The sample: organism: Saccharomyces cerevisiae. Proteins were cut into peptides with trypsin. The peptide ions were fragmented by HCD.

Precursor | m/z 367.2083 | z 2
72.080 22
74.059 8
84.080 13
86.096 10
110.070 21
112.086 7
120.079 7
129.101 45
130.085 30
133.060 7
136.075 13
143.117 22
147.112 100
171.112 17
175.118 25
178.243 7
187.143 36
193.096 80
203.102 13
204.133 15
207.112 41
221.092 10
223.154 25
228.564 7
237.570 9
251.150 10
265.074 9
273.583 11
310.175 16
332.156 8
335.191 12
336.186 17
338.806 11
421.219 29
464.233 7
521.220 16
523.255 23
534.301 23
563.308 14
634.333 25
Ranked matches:
- VAVESTK - 99%
PTMs: none | Formula: C31H56N8O12 | Precursor error: +0.4 ppm | Matched intensity: 37% | Bonds covered: 5 of 6 | Order not shown by the fragments: S5-T6
Fragment ions: 147.112 -> y1, 129.101 -> y1-H2O, 130.085 -> y1-NH3, 634.333 -> y6, 72.080 -> immonium V, 143.117 -> a2, 171.112 -> b2, 84.080 -> immonium K-NH3, 335.191 -> y3, 74.059 -> immonium T, 464.233 -> y4